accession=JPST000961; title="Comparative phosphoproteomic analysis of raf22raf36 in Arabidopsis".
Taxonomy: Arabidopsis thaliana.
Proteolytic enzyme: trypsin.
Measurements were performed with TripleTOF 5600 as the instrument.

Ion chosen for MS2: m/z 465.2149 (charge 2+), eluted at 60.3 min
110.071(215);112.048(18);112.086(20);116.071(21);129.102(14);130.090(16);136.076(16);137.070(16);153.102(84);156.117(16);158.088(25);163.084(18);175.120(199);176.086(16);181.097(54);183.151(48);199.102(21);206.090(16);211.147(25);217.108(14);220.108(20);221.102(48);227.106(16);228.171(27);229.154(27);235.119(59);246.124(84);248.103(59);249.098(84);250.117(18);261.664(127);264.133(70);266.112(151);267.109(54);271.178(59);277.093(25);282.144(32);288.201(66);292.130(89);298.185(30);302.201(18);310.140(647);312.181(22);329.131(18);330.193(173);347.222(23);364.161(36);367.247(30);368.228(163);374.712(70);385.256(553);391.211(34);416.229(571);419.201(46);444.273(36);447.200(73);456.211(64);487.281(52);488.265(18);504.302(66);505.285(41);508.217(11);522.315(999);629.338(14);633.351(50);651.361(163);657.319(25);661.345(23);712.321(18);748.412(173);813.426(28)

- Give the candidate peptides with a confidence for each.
  T(ph)PEHPLR
Estimated probability: 99%
Runners-up: none close

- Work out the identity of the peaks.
  - 110.071: imm. H
- 112.086: imm. R-NH3
- 175.120: y1
- 181.097: b2-H3PO4
- 183.151: int PL-CO
- 211.147: int PL
- 235.119: int HP
- 249.098: int EH-H2O
- 261.664: y4 2+
- 267.109: int EH
- 271.178: y2-NH3
- 288.201: y2
- 310.140: b3-H3PO4
- 364.161: int PEH
- 367.247: y3-H2O
- 368.228: y3-NH3
- 374.712: y6 2+
- 385.256: y3
- 416.229: p-H3PO4 2+
- 447.200: b4-H3PO4
- 456.211: p-H2O 2+
- 505.285: y4-NH3
- 522.315: y4
- 633.351: y5-H2O
- 651.361: y5
- 748.412: y6

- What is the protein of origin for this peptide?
  (thale cress) hypothetical protein (AT9943_LOCUS7267, A0A7G2EBR4), residues 155 to 161 (not unique: other genes encoding it, 4).

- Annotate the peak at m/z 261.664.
  The signal at m/z 261.664 is annotated y4 2+: the last 4 residues (HPLR), charge 2+.

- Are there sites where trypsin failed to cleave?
  No missed sites.

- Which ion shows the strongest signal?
  For m/z 522.315, the assignment is y4: the last 4 residues (HPLR), charge 1+.